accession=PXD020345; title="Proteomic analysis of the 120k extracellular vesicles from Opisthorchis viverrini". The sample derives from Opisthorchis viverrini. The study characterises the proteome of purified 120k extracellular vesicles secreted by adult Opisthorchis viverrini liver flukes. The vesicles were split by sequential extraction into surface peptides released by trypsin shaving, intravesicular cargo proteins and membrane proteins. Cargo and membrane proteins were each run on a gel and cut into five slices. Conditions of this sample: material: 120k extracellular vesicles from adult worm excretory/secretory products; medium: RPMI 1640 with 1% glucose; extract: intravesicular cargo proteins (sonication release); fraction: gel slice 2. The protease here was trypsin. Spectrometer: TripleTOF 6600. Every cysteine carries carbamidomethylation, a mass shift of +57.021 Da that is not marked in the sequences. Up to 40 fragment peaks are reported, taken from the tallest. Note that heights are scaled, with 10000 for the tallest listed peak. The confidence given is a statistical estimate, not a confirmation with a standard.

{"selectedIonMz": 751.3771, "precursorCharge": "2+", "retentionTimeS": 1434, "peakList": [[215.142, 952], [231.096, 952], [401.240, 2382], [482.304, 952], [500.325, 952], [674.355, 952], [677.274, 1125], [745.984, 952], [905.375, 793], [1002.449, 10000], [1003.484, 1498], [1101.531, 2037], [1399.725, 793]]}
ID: VSTLVPDISNEGDR
Confidence: 0.90
Modifications: none
Chemical formula: C62H104N18O25
Theoretical neutral mass: 1500.7420 Da
Error: -1.6 ppm
Share of listed intensity explained: 79%
Bonds covered: 4 of 13
Identified fragments: 215.142 [int TL] | 401.240 [b4] | 482.304 [b5-H2O] | 500.325 [b5] | 677.274 [y6] | 905.375 [y8] | 1002.449 [y9] | 1101.531 [y10]